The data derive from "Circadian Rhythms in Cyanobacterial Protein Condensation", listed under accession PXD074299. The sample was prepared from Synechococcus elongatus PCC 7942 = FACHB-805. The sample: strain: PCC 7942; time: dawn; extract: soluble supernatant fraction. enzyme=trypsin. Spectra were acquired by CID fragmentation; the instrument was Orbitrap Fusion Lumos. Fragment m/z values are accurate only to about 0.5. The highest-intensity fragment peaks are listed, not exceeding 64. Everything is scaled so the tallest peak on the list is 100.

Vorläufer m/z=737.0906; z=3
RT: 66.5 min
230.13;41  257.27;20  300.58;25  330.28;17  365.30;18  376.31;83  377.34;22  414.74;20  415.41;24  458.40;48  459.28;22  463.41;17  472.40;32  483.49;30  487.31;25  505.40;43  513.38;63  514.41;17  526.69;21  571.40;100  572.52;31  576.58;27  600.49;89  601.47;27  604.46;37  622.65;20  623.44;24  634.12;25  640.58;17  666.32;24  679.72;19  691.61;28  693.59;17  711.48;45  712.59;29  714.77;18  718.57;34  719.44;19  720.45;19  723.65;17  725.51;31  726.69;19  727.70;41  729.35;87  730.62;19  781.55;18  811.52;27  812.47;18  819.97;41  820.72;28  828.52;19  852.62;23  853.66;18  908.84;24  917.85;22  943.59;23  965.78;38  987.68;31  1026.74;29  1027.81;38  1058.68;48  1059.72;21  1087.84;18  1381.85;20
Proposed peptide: NVK[+229.1629]PIALSVDDVESHK[+229.1629] (99%)
Molecular formula: C92[13C]8H167N23[15N]2O30; Share of listed intensity explained: 55%; Bond coverage: 13 of 15; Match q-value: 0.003; Order not shown by the fragments: N1-V2, P4-I5
Ions assigned:
y2++: 257.27
y4++: 365.30
y1: 376.31
y1 M+1: 377.34
y5++: 414.74
y6++: 472.40
b7++: 483.49
y2: 513.38
y2 M+1: 514.41
b8++: 526.69
b3: 571.40
b3 M+1: 572.52
b9++: 576.58
y3: 600.49
y3 M+1: 601.47
b10++: 634.12
y14+++: 666.32
y10++: 679.72
b11++: 691.61
y11++: 714.77
y4: 729.35
b5: 781.55
y13++: 819.97
y5: 828.52
b6: 852.62
b15++: 917.85
y6: 943.59
b7: 965.78
y7: 1058.68
y7 M+1: 1059.72
b11: 1381.85